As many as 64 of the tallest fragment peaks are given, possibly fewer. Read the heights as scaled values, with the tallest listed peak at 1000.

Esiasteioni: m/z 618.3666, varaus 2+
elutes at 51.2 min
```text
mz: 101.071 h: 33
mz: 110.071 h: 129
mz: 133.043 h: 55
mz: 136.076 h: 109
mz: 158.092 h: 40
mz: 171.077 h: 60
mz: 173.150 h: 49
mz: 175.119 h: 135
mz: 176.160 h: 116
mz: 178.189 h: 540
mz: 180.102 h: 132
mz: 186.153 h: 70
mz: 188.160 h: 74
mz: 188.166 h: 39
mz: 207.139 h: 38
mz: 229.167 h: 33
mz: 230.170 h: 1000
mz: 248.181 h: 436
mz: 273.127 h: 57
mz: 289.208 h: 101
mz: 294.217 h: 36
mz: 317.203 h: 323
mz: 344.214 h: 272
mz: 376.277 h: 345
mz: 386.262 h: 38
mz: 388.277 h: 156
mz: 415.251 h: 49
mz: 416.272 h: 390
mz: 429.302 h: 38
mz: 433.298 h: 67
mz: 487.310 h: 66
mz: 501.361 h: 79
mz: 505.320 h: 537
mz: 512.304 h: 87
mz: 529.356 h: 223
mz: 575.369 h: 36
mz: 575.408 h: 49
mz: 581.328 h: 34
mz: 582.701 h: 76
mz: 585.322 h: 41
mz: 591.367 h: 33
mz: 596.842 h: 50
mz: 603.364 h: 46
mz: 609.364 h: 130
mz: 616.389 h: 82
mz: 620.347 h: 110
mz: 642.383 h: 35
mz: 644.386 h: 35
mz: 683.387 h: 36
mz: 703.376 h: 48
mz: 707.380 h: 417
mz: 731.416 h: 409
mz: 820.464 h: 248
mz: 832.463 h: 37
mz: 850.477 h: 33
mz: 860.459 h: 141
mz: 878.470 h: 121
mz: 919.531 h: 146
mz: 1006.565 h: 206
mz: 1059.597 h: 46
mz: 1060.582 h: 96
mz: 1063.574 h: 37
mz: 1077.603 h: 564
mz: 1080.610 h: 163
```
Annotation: 230.170: whole tag | 289.208: a1 | 317.203: b1 | 376.277: y1 | 388.277: a2 | 416.272: b2 | 487.310: y2-H2O | 501.361: a3 | 505.320: y2 | 529.356: b3 | 609.364: prec-H2O^2 | 616.389: b4 | 620.347: y3 | 707.380: y4 | 731.416: b5 | 820.464: y5 | 832.463: a6 | 860.459: b6 | 919.531: y6
Suggested sequence: (+229.16)-SVISDEK(+229.16)
Estimated probability: 0.99
Monoisotopic mass: 1234.7175 Da
Share of listed intensity explained: 52%
Bonds covered: 6 of 6
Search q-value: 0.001
From protein: Synemin (SYNM, O15061)
Organism: Homo sapiens
Residues the ladder does not order: none

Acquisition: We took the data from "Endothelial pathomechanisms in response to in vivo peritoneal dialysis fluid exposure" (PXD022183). This sample is of Homo sapiens origin. Protease: trypsin. The spectra come from Q Exactive, and fragmentation was by HCD.